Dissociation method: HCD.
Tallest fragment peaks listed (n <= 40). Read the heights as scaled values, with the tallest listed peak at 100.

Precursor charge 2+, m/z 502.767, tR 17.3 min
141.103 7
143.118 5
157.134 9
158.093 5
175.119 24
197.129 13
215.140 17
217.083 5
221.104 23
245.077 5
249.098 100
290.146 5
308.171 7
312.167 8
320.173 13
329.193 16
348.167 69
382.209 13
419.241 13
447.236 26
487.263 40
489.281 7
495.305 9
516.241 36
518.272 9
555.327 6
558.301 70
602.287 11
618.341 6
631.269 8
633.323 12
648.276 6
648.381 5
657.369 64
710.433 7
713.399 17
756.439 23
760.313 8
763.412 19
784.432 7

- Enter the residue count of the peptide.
  Peptide length = 10 residues.

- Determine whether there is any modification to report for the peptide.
  Yes. Modification entry: cyclisation to pyroglutamate on the N-terminus.

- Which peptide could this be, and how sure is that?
  [Gln->pyro-Glu]-QHVVAGTPGR [confident]

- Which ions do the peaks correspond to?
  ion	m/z
y1-NH3	158.093
y1	175.119
a2	221.104
b2	249.098
y3-NH3	312.167
a3	320.173
y3	329.193
b3	348.167
a4	419.241
b4	447.236
y5	487.263
b5	518.272
y6	558.301
y7	657.369
y8	756.439